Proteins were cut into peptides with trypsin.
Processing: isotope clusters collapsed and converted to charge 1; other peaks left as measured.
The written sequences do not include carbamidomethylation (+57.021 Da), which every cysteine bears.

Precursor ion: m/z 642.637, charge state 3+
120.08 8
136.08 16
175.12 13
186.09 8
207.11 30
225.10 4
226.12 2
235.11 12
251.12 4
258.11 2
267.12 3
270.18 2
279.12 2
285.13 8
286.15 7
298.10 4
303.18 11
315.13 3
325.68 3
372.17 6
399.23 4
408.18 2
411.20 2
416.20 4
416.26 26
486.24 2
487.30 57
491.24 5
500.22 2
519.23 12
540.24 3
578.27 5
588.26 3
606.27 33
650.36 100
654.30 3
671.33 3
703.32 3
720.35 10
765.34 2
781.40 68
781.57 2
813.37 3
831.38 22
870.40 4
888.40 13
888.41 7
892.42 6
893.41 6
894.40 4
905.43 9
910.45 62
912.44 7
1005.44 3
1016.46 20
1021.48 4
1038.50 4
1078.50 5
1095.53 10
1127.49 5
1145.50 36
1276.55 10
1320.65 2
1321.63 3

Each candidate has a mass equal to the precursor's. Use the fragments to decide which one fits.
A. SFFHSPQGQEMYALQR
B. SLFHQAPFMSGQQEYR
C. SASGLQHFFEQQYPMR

Answer A: SFFHSPQGQEMYALQR.

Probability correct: 99%
Peak identities:
- 650.36: y5
- 781.40: y6
- 910.45: y7
- 487.30: y4
- 1145.50: b10
- 606.27: b5
- 207.11: a2
- 416.26: y3
- 831.38: b7
- 1016.46: b9
- 136.08: imm Y
- 175.12: y1
- 888.40: b8
- 519.23: b4
- 235.11: b2
- 303.18: y2
- 1095.53: y9
- 1276.55: b11
- 285.13: FH internal
- 120.08: imm F
- 186.09: QG internal
- 286.15: y2-NH3
- 372.17: FHS internal
- 893.41: y7-NH3
- 1078.50: y9-NH3
- 1127.49: b10-H2O
- 578.27: a5
- 491.24: a4
- 1038.50: y8
- 870.40: b8-H2O
- 1021.48: y8-NH3
- 416.20: b7²⁺
- 399.23: y3-NH3
- 225.10: HS internal
- 588.26: b5-H2O
- 315.13: GQE internal
- 325.68: y5²⁺
- 540.24: PQGQE internal
- 703.32: b6
- 813.37: b7-H2O
- 258.11: QE internal
- 411.20: PQGQ internal
- 226.12: PQ internal
- 500.22: b9-NH3²⁺